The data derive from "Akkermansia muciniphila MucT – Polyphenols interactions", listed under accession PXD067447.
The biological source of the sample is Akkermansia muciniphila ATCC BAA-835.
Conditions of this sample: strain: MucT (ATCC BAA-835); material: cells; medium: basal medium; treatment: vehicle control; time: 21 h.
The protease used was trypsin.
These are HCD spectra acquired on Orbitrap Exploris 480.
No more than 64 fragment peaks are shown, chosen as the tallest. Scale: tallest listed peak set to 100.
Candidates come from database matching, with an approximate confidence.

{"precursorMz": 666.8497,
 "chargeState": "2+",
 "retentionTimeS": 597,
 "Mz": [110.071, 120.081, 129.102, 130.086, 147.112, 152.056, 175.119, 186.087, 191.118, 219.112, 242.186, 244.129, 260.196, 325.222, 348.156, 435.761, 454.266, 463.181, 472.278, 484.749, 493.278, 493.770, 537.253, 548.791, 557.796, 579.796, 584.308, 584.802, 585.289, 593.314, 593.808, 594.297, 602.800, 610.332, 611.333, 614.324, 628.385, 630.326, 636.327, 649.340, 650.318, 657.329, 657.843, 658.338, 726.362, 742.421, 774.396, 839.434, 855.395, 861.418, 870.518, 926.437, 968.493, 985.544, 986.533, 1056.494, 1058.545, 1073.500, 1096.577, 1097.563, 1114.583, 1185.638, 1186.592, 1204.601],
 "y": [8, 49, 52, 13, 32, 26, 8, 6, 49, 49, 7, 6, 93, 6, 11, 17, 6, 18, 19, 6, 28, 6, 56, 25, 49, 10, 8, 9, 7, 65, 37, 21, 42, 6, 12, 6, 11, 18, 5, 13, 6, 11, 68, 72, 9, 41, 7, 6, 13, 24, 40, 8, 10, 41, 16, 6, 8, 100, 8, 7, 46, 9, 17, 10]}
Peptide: FAEDKNRPDLK - 99%
Mass error: +1.1 ppm; Cleavages seen: 9 of 10; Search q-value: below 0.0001; Order not fixed by the main ion series: P8-D9
Peak annotations:
m/z 120.081: immonium F
m/z 129.102: y1-H2O+
m/z 130.086: y1-NH3+
m/z 147.112: y1+
m/z 191.118: a2+
m/z 219.112: b2+
m/z 242.186: y2-H2O+
m/z 244.129: int(DK)
m/z 260.196: y2+
m/z 348.156: b3+
m/z 435.761: y7++
m/z 454.266: y4-H2O+
m/z 463.181: b4+
m/z 472.278: y4+
m/z 493.278: y8++
m/z 537.253: b9++
m/z 548.791: y9-H2O++
m/z 557.796: y9++
m/z 584.308: y10-H2O++
m/z 585.289: b10-NH3++
m/z 593.314: y10++
m/z 628.385: y5+
m/z 657.843: precursor-H2O++
m/z 658.338: precursor-NH3++
m/z 742.421: y6+
m/z 861.418: b7+
m/z 870.518: y7+
m/z 985.544: y8+
m/z 1073.500: b9+
m/z 1096.577: y9-H2O+
m/z 1097.563: y9-NH3+
m/z 1114.583: y9+
m/z 1185.638: y10+
m/z 1186.592: b10+